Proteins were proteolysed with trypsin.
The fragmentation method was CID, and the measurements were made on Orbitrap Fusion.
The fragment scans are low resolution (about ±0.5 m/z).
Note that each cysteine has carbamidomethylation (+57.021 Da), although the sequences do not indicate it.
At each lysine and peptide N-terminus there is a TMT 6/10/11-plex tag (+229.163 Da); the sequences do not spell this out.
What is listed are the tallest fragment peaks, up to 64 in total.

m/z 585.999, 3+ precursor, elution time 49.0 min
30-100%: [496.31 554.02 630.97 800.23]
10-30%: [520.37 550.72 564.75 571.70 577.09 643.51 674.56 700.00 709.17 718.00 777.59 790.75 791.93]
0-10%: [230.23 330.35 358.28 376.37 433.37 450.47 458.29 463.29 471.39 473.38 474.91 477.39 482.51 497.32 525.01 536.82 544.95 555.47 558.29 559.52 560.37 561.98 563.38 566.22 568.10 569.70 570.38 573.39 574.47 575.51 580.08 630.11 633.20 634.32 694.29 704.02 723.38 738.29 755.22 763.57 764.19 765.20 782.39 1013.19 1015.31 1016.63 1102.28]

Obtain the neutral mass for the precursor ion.
The expression (m/z − 1.00728) × 3 evaluates to 1754.975 Da.

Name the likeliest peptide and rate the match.
QIYKGPDSSFR (almost certain)

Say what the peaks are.
b7(2+)	630.97
y4	496.31
b6-18(2+) or b6-17(2+)	564.75
b10(2+)	791.93
b9(2+)	718.00
b9-18(2+)	709.17
y10(2+)	700.00
y9(2+)	643.51
b8(2+)	674.56
b5(2+)	525.01
y4 M+1	497.32
b1	358.28
y8(2+)	561.98
b2	471.39
b6(2+)	573.39